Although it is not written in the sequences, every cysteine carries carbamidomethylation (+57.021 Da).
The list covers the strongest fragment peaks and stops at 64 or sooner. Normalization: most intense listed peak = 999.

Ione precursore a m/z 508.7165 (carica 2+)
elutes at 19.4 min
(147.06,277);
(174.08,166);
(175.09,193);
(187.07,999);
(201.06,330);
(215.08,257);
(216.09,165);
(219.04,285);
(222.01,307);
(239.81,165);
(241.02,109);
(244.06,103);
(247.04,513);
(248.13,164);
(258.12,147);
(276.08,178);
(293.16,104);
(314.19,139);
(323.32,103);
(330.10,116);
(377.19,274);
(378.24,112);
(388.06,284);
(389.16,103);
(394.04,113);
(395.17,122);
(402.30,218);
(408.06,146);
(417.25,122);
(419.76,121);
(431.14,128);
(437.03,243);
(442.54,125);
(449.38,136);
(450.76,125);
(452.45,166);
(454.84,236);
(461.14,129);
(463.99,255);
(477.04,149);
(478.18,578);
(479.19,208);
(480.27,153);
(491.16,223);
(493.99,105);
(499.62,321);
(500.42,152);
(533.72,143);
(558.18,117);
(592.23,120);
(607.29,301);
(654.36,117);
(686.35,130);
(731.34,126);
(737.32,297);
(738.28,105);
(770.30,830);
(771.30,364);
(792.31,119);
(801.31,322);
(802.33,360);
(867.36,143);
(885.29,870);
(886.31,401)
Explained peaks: 885.29 (y7), 770.30 (y6), 478.18 (y4), 247.04 (b2), 886.31 (y7 isotope), 771.30 (y6 isotope), 499.62 (prec-H2O++), 607.29 (y5), 219.04 (a2), 147.06 (y1), 377.19 (y3), 479.19 (y4 isotope), 276.08 (y2), 239.81 (y4++), 258.12 (y2-H2O), 867.36 (y7-H2O), 461.14 (y4-NH3)
Likeliest peptide: MDYETTEK
Chance of being right: 99%
Explained intensity: 41%
Bonds covered: 7 of 7
From protein: FH1/FH2 domain-containing protein 3 (FHOD3, Q2V2M9)
Position in protein: 1054-1061
Organism: Homo sapiens
Observed mass: 1015.418 Da
Residues whose order the peaks leave open: none

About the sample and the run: The sample analysed here came from Homo sapiens. Sample conditions: strain: iPSC-derived neural progenitor line GM8330-8; material: nuclear fraction; treatment: CHD8 immunoprecipitation (antibody NB100-60417, N-terminal); extract: co-immunoprecipitate, in-gel trypsin digest. Digestion was done with trypsin. Fragmentation by HCD; spectra measured on Orbitrap Fusion. Fragment masses are of low resolution, good to about 0.5 m/z.